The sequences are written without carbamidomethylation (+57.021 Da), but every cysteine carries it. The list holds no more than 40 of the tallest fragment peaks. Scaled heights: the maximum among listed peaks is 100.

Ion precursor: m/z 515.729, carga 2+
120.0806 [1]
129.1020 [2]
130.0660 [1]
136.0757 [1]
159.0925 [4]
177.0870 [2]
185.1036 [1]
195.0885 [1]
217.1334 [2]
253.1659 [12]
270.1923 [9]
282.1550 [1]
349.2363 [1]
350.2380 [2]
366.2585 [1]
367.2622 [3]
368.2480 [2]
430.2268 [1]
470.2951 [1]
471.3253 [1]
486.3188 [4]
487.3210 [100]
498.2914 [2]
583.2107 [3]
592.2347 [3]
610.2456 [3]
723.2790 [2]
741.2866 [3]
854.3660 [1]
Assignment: EDLHDMLAS (confidence 75%)
Precursor neutral mass: 1029.443 Da
Annotated peaks:
- 177.0870: y2+
- 592.2347: b5-H2O+
- 610.2456: b5+
- 723.2790: b6-H2O+
- 741.2866: b6+
- 854.3660: b7+

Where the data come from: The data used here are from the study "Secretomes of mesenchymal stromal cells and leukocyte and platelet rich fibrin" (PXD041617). The sample derives from Homo sapiens. Conditioned media (48 h supplement-free culture or L-PRF), 3 kDa ultrafiltration, BCA assay, 10 µg protein trypsin digested; 0.5 µg peptides on Ultimate 3000 nano-LC with Orbitrap Exploris 480, label-free quantitation. The proteins underwent trypsin digestion. Fragmentation method: HCD.